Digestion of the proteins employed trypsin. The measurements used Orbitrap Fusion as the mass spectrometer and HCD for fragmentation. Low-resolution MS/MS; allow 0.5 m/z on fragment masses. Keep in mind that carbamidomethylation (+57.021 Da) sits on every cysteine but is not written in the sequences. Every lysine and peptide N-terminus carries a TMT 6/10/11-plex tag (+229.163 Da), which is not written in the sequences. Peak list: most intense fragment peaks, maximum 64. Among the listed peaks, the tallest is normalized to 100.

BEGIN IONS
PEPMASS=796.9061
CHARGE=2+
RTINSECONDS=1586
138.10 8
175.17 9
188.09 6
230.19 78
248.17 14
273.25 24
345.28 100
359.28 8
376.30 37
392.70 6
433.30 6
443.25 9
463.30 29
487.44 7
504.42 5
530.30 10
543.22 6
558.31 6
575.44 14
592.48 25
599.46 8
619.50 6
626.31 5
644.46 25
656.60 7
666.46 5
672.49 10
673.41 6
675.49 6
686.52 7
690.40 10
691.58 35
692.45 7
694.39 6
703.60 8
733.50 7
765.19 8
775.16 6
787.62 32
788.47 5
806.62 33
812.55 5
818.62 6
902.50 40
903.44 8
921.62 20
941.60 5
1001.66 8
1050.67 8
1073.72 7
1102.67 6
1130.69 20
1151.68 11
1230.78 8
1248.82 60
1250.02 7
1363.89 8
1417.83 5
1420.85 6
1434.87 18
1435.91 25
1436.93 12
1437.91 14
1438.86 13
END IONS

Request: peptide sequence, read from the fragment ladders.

The precursor m/z of 796.9061 at charge 2+ translates to a neutral mass of 1591.798 Da.

y-ion series, C-terminus onward, starting at 19.018 (water plus a proton):
y1 376.30: +357.28 = K(+229.16)
y2 463.30: +87.00 = S
y3 592.48: +129.18 = E
y4 691.58: +99.10 = V
y5 806.62: +115.04 = D
y6 921.62: +115.00 = D
y7 1050.67: +129.05 = E
y8 1151.68: +101.01 = T
y9 1248.82: +97.14 = P
Difference between MH+ and the last y ion: 343.98 = D with the terminal +229.16

Reading from the N-terminal end, the b series starts at a proton (1.007):
b1 345.28: +344.27 = D with the terminal +229.16
b(n) 672.49: +327.21 = an unassigned stretch
b(n) 902.50: +230.01 = perhaps D + D, or E + T, or M + V (order unknown)
b(n) 1001.66: +99.16 = V
b(n) 1130.69: +129.03 = E
Last b ion to whole peptide (MH+, less water): 444.10 = perhaps K(+229.16) + S (order unknown)

Answer: the peptide is DPTEDDVESK, with calculated mass 1591.798 Da.

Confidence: 0.99
Peak annotations: 376.30 [y1], 463.30 [y2], 592.48 [y3], 691.58 [y4], 806.62 [y5], 921.62 [y6], 1050.67 [y7], 1151.68 [y8], 1248.82 [y9], 345.28 [b1], 672.49 [b4], 902.50 [b6], 1001.66 [b7], 1130.69 [b8], 575.44 [y3-17], 1230.78 [y9-18], 644.46 [a4], 1102.67 [a8], 673.41 [b4 isotope], 692.45 [y4 isotope], 903.44 [b6 isotope], 1250.02 [y9 isotope]